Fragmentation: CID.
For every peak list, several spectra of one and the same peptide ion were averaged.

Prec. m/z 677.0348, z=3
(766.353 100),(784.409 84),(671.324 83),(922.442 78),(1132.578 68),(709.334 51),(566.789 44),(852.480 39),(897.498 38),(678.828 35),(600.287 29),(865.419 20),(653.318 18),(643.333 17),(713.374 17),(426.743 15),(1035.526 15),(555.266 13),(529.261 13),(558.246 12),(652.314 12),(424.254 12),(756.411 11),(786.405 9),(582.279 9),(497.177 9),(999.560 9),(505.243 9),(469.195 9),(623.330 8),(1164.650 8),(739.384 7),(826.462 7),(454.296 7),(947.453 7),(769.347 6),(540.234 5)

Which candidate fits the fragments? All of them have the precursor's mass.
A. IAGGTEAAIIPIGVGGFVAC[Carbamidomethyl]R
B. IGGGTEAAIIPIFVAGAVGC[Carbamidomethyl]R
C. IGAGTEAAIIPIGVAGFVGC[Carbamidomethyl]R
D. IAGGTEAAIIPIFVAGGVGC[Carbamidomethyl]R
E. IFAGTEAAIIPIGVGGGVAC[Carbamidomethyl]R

Best fit: A
Ion types: b and y; matched: 16 for A, 0 for B, 13 for C, 10 for D and 1 for E.

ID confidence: confident, 99%
Fragment matches: 505.243 -> y4, 652.314 -> y5, 709.334 -> y6, 766.353 -> y7, 865.419 -> y8, 922.442 -> y9, 1035.526 -> y10, 1132.578 -> y11, 566.789 -> y11(2+), 623.330 -> y12(2+), 529.261 -> b6, 600.287 -> b7, 671.324 -> b8, 784.409 -> b9, 897.498 -> b10, 1164.650 -> b13, 582.279 -> b7-H2O, 653.318 -> b8-H2O, 643.333 -> a8, 756.411 -> a9, 424.254 -> int PIGVG